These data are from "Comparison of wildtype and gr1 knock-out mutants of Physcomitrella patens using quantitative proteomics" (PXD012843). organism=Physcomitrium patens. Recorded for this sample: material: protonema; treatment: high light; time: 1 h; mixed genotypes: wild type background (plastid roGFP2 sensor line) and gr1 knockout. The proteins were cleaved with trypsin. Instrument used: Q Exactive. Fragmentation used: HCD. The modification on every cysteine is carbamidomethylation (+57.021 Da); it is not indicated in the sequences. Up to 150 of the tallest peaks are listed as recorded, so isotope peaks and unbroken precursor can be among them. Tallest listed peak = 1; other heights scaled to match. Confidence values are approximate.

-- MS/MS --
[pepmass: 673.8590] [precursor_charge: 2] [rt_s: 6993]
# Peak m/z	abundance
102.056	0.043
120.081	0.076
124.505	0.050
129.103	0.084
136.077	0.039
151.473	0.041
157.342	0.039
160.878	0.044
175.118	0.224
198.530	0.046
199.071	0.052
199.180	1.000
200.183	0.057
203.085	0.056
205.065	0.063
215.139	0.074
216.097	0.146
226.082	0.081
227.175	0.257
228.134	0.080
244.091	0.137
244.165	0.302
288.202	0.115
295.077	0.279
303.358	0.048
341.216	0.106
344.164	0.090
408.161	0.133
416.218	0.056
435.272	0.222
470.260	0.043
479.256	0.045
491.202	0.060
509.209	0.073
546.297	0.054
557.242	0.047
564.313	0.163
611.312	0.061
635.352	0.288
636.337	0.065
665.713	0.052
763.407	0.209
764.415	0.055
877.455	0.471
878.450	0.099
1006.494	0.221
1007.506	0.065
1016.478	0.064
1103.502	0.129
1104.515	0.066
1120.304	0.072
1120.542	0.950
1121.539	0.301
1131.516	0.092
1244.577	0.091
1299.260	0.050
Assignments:
m/z 102.056: imm. E
m/z 120.081: imm. F
m/z 175.118: y1
m/z 199.180: a2
m/z 200.183: a2 isotope
m/z 216.097: NE-28 internal
m/z 226.082: NE-18 internal
m/z 227.175: b2
m/z 228.134: IN internal
m/z 244.091: NE internal
m/z 288.202: y2
m/z 341.216: b3
m/z 435.272: y3
m/z 470.260: b4
m/z 546.297: y4-18
m/z 564.313: y4
m/z 635.352: y5
m/z 763.407: y6
m/z 764.415: y6 isotope
m/z 877.455: y7
m/z 878.450: y7 isotope
m/z 1006.494: y8
m/z 1007.506: y8 isotope
m/z 1103.502: y9-17
m/z 1120.542: y9
m/z 1121.539: y9 isotope
Best hit: LINENQAEFLR (prob. 99%)
Modifications: none | Elemental formula: C59H95N17O19 | Precursor mass error: +3.3 ppm | Neutral mass: 1345.703 Da